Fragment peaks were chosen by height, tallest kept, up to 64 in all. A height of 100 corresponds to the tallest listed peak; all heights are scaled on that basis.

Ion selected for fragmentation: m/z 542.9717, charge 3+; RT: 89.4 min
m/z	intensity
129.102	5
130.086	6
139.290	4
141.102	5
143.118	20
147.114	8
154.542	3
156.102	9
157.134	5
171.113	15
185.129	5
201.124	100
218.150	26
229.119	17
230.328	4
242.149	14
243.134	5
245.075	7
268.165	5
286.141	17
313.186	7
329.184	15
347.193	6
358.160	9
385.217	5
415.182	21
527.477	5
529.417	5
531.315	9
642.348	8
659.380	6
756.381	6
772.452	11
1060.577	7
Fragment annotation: 129.102 (y1-H2O) | 130.086 (y1-NH3) | 143.118 (int(IG-CO)) | 147.114 (y1) | 157.134 (int(AI-CO)) | 171.113 (int(IG)) | 185.129 (int(AI)) | 201.124 (a2) | 218.150 (y2) | 229.119 (b2) | 242.149 (int(LQ)) | 243.134 (int(LE)) | 245.075 (int(ED)) | 286.141 (b3) | 313.186 (int(LQA)) | 329.184 (y3-H2O) | 347.193 (y3) | 358.160 (int(LED)) | 415.182 (int(GLED)) | 531.315 (y5) | 642.348 (y6-NH3) | 659.380 (y6) | 756.381 (b7) | 772.452 (y7)
Candidate peptides:
  DIGLEDIVLQAIEAK, probability 99%
Modified residues: none
Formula: C72H123N17O25
Monoisotopic mass: 1625.8876 Da
Precursor error: +3.5 ppm
Backbone bonds with an ion: 9 of 14
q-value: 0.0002

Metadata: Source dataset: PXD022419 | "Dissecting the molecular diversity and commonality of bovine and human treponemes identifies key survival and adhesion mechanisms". Recorded for this sample: material: cell pellet. Proteolysis: trypsin. The mass spectrometer used for acquisition was Q Exactive.